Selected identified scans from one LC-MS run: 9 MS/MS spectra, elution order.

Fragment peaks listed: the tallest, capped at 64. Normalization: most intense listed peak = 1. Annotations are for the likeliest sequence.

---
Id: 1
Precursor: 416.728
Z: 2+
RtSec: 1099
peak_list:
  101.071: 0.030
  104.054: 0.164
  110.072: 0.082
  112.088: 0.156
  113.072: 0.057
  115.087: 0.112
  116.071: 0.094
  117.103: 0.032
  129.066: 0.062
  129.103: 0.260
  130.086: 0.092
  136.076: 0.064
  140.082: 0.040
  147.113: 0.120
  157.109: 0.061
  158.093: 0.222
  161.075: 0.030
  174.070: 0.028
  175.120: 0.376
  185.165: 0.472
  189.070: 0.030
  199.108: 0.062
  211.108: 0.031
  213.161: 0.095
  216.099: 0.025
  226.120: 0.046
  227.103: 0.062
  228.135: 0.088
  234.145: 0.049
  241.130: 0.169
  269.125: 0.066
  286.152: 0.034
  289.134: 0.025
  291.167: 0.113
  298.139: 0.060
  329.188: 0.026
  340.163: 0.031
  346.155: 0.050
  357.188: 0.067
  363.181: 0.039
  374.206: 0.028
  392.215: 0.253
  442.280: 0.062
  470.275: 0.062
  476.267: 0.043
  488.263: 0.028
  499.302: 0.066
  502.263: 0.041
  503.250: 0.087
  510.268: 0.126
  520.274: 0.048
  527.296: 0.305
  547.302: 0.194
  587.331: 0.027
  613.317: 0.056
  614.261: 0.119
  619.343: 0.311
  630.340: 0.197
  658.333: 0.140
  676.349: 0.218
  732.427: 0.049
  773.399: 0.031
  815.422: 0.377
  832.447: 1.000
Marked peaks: 175.120 is y1 +R, 363.181 is y3 +GM, 476.267 is y4 +L, 547.302 is y5 +A, 676.349 is y6 +E, 286.152 is b2 +RE, 357.188 is b3 +A, 470.275 is b4 +L, 527.296 is b5 +G, 658.333 is b6 +M, 157.109 is y1-H2O, 158.093 is y1-NH3, 289.134 is y2-NH3, 346.155 is y3-NH3, 269.125 is b2-NH3, 340.163 is b3-NH3, 510.268 is b5-NH3, 329.188 is a3, 442.280 is a4, 499.302 is a5, 630.340 is a6, 832.447 is prec, 104.054 is imm. M, 112.088 is imm. R-NH3
Best match: REALGMR (prob. 99%)
PTMs: none
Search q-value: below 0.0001
Neutral mass: 831.441 Da

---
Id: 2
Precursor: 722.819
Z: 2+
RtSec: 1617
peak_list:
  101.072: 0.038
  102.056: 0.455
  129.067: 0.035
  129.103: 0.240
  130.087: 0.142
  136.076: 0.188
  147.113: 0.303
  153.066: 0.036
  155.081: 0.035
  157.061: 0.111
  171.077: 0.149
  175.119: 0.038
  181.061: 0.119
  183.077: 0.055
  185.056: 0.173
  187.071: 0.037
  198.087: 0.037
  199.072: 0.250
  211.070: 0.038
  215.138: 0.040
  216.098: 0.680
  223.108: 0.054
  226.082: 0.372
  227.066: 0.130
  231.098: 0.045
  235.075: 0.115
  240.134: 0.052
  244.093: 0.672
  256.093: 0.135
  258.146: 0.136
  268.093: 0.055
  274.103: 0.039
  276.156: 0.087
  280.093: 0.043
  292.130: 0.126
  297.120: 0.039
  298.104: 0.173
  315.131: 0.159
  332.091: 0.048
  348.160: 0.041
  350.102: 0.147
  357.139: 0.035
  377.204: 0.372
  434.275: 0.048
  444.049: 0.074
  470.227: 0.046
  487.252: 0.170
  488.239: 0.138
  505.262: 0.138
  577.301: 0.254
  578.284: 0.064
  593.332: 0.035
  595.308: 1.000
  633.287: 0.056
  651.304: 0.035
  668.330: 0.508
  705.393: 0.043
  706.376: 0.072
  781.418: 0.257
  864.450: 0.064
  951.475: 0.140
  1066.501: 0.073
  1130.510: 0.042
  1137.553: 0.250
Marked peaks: 147.113 is y1 +K, 276.156 is y2 +E, 377.204 is y3 +T, 505.262 is y4 +Q, 668.330 is y5 +Y, 781.418 is y6 +I, 1130.510 is y9 +DSM[Oxidation], 244.093 is b2 +NE, 315.131 is b3 +A, 129.103 is y1-H2O, 130.087 is y1-NH3, 258.146 is y2-H2O, 487.252 is y4-H2O, 488.239 is y4-NH3, 651.304 is y5-NH3, 864.450 is y7-CH4SO, 951.475 is y8-CH4SO, 1066.501 is y9-CH4SO, 1137.553 is y10-CH4SO, 226.082 is b2-H2O, 227.066 is b2-NH3, 297.120 is b3-H2O, 298.104 is b3-NH3, 216.098 is a2, 187.071 is internal AD, 231.098 is internal TE, 235.075 is internal SM[Oxidation], 256.093 is internal ADS-H2O, 274.103 is internal ADS, 292.130 is internal YQ, 332.091 is internal DSM[Oxidation]-H2O, 348.160 is internal SM[Oxidation]I, 350.102 is internal DSM[Oxidation], 101.072 is imm. Q, 102.056 is imm. E, 136.076 is imm. Y
Best match: NEADSM[Oxidation]IYQTEK (prob. 99%)
PTMs: oxidation on M6
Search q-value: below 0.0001
From protein: Chaperone protein DnaK (dnaK, A0AA87TFF2)
Location: 530-541
Neutral mass: 1443.623 Da

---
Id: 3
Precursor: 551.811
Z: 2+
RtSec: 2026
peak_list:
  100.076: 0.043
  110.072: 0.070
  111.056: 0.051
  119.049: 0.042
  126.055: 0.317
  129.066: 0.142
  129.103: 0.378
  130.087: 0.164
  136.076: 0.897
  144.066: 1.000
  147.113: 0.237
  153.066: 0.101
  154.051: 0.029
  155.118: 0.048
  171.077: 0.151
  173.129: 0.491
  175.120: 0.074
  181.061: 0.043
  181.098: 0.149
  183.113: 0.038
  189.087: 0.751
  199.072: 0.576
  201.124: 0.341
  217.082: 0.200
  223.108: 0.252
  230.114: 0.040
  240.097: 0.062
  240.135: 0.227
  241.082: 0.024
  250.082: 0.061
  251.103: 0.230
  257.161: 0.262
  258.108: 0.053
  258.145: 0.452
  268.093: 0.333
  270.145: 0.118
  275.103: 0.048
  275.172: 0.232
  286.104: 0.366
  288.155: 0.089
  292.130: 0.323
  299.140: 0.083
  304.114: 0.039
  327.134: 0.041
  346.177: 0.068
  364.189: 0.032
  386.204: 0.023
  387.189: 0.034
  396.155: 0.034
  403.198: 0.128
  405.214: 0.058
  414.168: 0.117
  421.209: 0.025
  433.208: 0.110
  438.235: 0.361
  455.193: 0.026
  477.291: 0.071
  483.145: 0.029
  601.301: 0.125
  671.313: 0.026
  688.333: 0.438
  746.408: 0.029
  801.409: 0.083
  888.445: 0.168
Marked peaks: 147.113 is y1 +K, 746.408 is y7, 201.124 is b2 +LS, 258.145 is b3 +G, 129.103 is y1-H2O, 130.087 is y1-NH3, 386.204 is y3-H2O, 387.189 is y3-NH3, 183.113 is b2-H2O, 240.135 is b3-H2O, 173.129 is a2
Best match: LSGVSAALQEK (prob. 85%); alternatively anything else (prob. 15%)
PTMs: none
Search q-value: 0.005
From protein: Exonuclease SbcC (HMPREF9195_00400, A0AA87NNE3)
Location: 650-660
Neutral mass: 1101.607 Da
Further peaks fit a co-eluting peptide: DTSLSYYQK, charge 2, m/z 552.77; its peaks: 217.082 is b2, 275.172 is y2, 304.114 is b3, 438.235 is y3, 601.301 is y4, 688.333 is y5, 801.409 is y6, 888.445 is y7

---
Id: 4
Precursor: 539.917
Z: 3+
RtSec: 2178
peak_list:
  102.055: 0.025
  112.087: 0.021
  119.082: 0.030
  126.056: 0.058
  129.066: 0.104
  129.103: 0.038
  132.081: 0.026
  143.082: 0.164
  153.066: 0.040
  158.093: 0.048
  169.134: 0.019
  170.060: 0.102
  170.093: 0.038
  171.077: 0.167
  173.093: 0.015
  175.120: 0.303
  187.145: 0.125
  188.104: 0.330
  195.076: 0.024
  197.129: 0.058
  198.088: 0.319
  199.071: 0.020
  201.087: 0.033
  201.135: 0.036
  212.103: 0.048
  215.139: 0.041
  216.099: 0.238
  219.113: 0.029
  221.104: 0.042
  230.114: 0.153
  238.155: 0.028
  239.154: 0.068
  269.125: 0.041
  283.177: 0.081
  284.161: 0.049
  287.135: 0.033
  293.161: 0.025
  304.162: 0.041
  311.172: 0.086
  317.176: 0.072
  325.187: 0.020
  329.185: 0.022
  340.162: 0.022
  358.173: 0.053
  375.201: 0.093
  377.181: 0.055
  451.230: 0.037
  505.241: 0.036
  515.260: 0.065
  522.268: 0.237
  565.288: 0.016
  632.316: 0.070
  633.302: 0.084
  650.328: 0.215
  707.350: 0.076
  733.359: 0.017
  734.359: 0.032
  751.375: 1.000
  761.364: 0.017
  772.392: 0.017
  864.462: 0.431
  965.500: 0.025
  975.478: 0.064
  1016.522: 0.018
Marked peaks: 175.120 is y1 +R, 304.162 is y2 +E, 515.260 is y4 +PN, 772.392 is y6 +KE, 158.093 is y1-NH3, 287.135 is y2-NH3, 451.230 is y7-H2O^2, 102.055 is imm. E, 112.087 is imm. R-NH3
Best match: WGDPNEFKEPNER (prob. 90%)
PTMs: none
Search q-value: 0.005
From protein: FAD-binding PCMH-type domain-containing protein (HMPREF9195_01991, A0AA87NL15)
Location: 30-42
Neutral mass: 1616.729 Da
Further peaks fit a co-eluting peptide: NTITQFAER, charge 2, m/z 540.28; its peaks: 216.099 is b2, 329.185 is b3, 375.201 is y3, 522.268 is y4, 650.328 is y5, 751.375 is y6, 864.462 is y7, 965.500 is y8

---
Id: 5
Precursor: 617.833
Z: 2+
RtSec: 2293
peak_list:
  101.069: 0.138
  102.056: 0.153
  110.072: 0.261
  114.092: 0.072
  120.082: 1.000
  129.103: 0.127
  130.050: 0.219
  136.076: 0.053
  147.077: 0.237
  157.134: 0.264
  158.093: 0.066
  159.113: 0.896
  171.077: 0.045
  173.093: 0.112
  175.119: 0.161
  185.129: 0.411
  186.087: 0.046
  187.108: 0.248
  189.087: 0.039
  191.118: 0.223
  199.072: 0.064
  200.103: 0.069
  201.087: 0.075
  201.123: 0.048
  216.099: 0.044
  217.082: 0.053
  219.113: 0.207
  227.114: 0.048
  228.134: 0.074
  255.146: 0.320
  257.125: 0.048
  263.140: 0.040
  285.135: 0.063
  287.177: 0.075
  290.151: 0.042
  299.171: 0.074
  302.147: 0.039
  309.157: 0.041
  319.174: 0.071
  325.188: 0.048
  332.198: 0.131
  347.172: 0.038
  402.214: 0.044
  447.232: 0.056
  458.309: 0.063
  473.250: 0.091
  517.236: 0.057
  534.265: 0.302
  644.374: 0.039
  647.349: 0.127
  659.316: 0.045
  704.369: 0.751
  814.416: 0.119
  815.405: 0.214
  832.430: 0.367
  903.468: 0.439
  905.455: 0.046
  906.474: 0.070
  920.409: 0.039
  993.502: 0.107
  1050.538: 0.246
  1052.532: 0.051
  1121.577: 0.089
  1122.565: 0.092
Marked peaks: 175.119 is y1 +R, 319.174 is y3 +GS, 447.232 is y4 +Q, 534.265 is y5 +S, 647.349 is y6 +I, 704.369 is y7 +G, 832.430 is y8 +Q, 903.468 is y9 +A, 1050.538 is y10 +F, 1121.577 is y11 +A, 185.129 is b2 +IA, 332.198 is b3 +F, 158.093 is y1-NH3, 302.147 is y3-NH3, 517.236 is y5-NH3, 814.416 is y8-H2O, 815.405 is y8-NH3, 157.134 is a2, 186.087 is internal QG, 191.118 is internal AF-CO, 200.103 is internal AQ, 201.123 is internal IS, 216.099 is internal SQ, 219.113 is internal AF, 257.125 is internal AQG, 290.151 is internal AFA, 299.171 is internal QGI, 347.172 is internal FAQ, 120.082 is imm. F
Best match: IAFAQGISQGSR (prob. 99%)
PTMs: none
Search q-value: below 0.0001
From protein: Transposase (putative) YhgA-like domain-containing protein (HMPREF9195_01921, A0AA87TEH1)
Location: 243-254
Neutral mass: 1233.651 Da

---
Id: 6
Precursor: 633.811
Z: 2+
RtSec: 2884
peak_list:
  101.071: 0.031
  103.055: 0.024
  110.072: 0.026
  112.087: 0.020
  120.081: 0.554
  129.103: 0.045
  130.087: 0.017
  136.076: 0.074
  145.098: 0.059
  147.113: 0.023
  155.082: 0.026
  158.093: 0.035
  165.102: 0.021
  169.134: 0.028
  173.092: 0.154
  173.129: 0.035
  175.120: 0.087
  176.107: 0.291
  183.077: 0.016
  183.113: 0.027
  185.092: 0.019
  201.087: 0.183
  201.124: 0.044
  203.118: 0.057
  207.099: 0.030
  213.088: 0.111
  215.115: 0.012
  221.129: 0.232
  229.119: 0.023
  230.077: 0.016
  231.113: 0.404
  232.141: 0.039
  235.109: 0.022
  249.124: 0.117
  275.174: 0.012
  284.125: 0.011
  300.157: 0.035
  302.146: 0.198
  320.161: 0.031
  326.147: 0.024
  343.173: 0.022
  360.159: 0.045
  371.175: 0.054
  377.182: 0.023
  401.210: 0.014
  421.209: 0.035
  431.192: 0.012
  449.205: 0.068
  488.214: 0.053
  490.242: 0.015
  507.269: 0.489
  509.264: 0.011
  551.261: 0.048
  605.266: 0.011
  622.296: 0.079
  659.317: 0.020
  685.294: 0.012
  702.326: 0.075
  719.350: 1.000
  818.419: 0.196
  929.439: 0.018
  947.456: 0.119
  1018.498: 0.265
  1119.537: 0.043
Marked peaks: 175.120 is y1 +R, 232.141 is y2 +G, 507.269 is y4 +FQ, 622.296 is y5 +D, 719.350 is y6 +P, 818.419 is y7 +V, 947.456 is y8 +E, 1018.498 is y9 +A, 1119.537 is y10 +T, 249.124 is b2 +FT, 320.161 is b3 +A, 449.205 is b4 +E, 158.093 is y1-NH3, 215.115 is y2-NH3, 343.173 is y3-NH3, 490.242 is y4-NH3, 605.266 is y5-NH3, 702.326 is y6-NH3, 231.113 is b2-H2O, 431.192 is b4-H2O, 221.129 is a2, 421.209 is a4, 145.098 is internal TA-CO, 155.082 is internal TA-H2O, 173.092 is internal TA, 183.077 is internal AE-H2O, 185.092 is internal PD-CO, 201.087 is internal AE, 201.124 is internal EV-CO, 213.088 is internal PD, 229.119 is internal EV, 300.157 is internal AEV, 360.159 is internal PDF, 488.214 is internal PDFQ, 101.071 is imm. Q, 112.087 is imm. R-NH3, 120.081 is imm. F
Best match: FTAEVPDFQGR (prob. 99%)
PTMs: none
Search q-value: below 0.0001
From protein: Isoleucine--tRNA ligase (ileS, A0AA87NP28)
Location: 393-403
Neutral mass: 1265.607 Da

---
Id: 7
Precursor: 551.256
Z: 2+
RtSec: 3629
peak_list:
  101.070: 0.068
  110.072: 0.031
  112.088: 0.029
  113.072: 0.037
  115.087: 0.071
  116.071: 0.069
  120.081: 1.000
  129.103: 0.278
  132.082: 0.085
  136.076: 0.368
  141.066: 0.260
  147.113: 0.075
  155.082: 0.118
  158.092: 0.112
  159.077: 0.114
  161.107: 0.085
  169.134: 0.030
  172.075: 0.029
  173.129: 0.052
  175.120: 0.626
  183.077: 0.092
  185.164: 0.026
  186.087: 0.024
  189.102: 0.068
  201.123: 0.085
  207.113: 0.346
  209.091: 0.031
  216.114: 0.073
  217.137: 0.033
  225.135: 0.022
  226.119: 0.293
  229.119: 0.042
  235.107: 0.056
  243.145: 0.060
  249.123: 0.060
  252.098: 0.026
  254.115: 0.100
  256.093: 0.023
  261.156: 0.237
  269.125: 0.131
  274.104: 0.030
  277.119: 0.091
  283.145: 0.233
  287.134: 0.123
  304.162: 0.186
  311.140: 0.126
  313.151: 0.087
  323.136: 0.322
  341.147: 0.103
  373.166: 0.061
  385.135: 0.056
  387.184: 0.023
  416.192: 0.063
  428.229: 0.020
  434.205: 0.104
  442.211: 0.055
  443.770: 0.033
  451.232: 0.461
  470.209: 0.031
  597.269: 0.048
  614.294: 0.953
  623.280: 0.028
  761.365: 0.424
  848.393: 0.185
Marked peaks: 175.120 is y1 +R, 304.162 is y2 +E, 451.232 is y3 +F, 614.294 is y4 +Y, 761.365 is y5 +F, 848.393 is y6 +S, 183.077 is b2 +[Gln->pyro-Glu]-QA, 254.115 is b3 +A, 341.147 is b4 +S, 158.092 is y1-NH3, 287.134 is y2-NH3, 434.205 is y3-NH3, 597.269 is y4-NH3, 416.192 is y6-NH3^2, 323.136 is b4-H2O, 470.209 is b5-H2O, 155.082 is a2, 226.119 is a3, 313.151 is a4, 141.066 is internal AS-H2O, 159.077 is internal AS, 207.113 is internal SF-CO, 235.107 is internal SF, 249.123 is internal FE-CO, 277.119 is internal FE, 283.145 is internal FY-CO, 311.140 is internal FY, 101.070 is imm. Q, 112.088 is imm. R-NH3, 120.081 is imm. F, 136.076 is imm. Y
Best match: [Gln->pyro-Glu]-QAASFYFER (prob. 99%)
PTMs: cyclisation to pyroglutamate on the N-terminus
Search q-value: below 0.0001
From protein: HAMP domain-containing protein (HMPREF9195_01860, A0AA87TEF3)
Location: 106-114
Neutral mass: 1100.497 Da

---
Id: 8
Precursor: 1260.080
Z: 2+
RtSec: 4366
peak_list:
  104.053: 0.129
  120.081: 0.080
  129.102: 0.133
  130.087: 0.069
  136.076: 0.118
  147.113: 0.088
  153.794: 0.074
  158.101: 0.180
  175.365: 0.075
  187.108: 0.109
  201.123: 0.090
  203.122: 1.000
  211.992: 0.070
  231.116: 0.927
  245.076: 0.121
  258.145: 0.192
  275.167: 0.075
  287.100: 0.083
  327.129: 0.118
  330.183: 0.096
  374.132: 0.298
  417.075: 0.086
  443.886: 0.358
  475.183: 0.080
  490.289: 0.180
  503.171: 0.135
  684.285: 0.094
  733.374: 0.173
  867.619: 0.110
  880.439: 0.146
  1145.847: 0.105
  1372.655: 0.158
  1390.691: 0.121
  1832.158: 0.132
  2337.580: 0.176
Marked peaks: 147.113 is y1 +K, 490.289 is y4 +TIE, 733.374 is y6 +NE, 880.439 is y7 +F, 1372.655 is y11, 231.116 is b2 +MV, 330.183 is b3 +V, 129.102 is y1-H2O, 130.087 is y1-NH3, 258.145 is y2-H2O, 203.122 is a2, 187.108 is internal VS, 201.123 is internal VT, 245.076 is internal DE, 287.100 is internal GND, 374.132 is internal SGND, 104.053 is imm. M, 120.081 is imm. F, 136.076 is imm. Y
Best match: MVVSGNDEVTDLSEYFNETIEK (prob. 90%)
PTMs: none
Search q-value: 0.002
From protein: Methyl-accepting chemotaxis protein (HMPREF9195_02195, A0AA87NPN1)
Location: 343-364
Neutral mass: 2518.145 Da

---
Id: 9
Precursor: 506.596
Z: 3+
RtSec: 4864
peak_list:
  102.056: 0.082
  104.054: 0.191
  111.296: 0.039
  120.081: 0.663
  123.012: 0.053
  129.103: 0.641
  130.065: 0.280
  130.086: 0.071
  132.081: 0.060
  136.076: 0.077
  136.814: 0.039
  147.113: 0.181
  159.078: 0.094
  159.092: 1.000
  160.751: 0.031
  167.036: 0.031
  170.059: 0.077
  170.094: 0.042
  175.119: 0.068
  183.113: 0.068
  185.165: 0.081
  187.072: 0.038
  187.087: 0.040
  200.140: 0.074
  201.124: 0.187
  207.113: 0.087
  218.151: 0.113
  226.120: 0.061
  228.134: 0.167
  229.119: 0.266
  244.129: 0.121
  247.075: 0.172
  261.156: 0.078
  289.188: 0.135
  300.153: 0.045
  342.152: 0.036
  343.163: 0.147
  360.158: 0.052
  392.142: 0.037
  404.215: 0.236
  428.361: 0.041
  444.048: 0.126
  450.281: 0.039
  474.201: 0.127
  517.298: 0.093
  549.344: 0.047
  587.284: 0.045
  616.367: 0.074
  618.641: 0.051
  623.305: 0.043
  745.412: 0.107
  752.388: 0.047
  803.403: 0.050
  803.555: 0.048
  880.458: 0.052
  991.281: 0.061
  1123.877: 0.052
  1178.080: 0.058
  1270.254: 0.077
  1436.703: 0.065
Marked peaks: 147.113 is y1 +K, 218.151 is y2 +A, 289.188 is y3 +A, 404.215 is y4 +D, 517.298 is y5 +I, 616.367 is y6 +V, 745.412 is y7 +E, 247.075 is b2 +MD, 360.158 is b3 +I, 474.201 is b4 +N, 587.284 is b5 +I, 129.103 is y1-H2O, 130.086 is y1-NH3, 200.140 is y2-H2O, 201.124 is y2-NH3, 342.152 is b3-H2O, 300.153 is internal IDA, 343.163 is internal DIN, 102.056 is imm. E, 104.054 is imm. M, 159.092 is imm. W
Best match: MDINIWEVIDAAK (prob. 99%)
PTMs: none
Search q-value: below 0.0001
Neutral mass: 1516.766 Da

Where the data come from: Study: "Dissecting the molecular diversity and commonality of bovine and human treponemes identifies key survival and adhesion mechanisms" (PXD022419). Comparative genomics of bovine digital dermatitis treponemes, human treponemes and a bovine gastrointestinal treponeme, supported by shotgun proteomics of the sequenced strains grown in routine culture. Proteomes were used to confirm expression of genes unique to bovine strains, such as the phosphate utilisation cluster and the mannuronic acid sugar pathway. Sample conditions: material: cell pellet. Digestion: trypsin. Spectra were acquired on Q Exactive.